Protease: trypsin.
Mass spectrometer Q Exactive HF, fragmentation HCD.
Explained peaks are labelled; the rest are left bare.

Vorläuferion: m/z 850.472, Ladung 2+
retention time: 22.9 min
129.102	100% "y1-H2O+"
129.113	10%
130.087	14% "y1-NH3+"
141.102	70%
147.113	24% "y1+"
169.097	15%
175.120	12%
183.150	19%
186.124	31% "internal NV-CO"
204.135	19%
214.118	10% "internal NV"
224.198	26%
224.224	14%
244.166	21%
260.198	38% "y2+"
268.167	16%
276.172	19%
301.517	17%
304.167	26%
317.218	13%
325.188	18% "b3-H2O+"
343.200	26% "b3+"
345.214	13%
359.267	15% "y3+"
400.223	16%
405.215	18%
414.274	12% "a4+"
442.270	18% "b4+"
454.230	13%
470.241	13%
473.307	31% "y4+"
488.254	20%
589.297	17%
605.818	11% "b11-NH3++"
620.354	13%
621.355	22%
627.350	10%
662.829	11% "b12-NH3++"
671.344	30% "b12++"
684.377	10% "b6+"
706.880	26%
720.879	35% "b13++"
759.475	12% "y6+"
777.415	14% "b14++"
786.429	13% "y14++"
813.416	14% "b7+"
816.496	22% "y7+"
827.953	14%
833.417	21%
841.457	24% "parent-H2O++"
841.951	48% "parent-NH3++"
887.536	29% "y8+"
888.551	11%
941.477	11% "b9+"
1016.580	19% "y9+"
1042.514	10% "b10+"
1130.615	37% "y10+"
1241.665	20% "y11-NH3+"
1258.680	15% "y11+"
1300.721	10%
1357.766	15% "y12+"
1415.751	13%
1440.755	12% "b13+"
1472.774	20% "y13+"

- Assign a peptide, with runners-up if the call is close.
  KVDVQNEAGTK[Carbamidomethyl]NVIK
Reliability: 90%

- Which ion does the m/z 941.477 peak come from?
  m/z 941.477: b9+, the first 9 residues (KVDVQNEAG), charge 1+.

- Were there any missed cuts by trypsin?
  1, after K1.

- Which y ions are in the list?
  y1, y2, y3, y4, y6, y7, y8, y9, y10, y11, y12, y13 and y14.

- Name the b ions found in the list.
  b3, b4, b6, b7, b9, b10, b12, b13 and b14.